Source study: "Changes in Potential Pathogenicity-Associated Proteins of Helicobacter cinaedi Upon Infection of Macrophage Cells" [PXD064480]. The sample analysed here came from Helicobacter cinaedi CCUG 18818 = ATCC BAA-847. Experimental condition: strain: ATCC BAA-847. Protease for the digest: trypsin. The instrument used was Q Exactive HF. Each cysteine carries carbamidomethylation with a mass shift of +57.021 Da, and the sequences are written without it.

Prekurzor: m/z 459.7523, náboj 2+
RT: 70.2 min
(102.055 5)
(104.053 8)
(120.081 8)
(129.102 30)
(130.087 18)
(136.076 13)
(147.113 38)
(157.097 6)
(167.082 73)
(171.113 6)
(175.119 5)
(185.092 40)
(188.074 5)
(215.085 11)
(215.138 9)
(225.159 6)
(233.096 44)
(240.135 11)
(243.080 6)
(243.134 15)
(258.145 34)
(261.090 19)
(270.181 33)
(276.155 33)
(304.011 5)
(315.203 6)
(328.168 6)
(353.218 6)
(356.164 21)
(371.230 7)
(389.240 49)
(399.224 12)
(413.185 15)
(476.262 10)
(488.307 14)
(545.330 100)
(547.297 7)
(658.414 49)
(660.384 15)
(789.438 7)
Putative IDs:
- EMLGVLEK - 0.99
Share of listed intensity explained: 71%
Bonds covered: 6 of 7
Organism: Helicobacter cinaedi
Observed mass: 917.490 Da
Stretches of unproven order: E1-M2
Annotation:
545.33  y5
658.41  y6
389.24  y3
233.10  a2
147.11  y1
258.15  y2-H2O
276.16  y2
270.18  int(LGV)
129.10  y1-H2O
356.16  b3-H2O
261.09  b2
130.09  y1-NH3
413.19  b4-H2O
243.13  int(LE)
488.31  y4
399.22  int(GVLE)
215.14  int(LE-CO)
104.05  immonium M
371.23  y3-H2O
243.08  b2-H2O
171.11  int(LG)
157.10  int(GV)
102.06  a1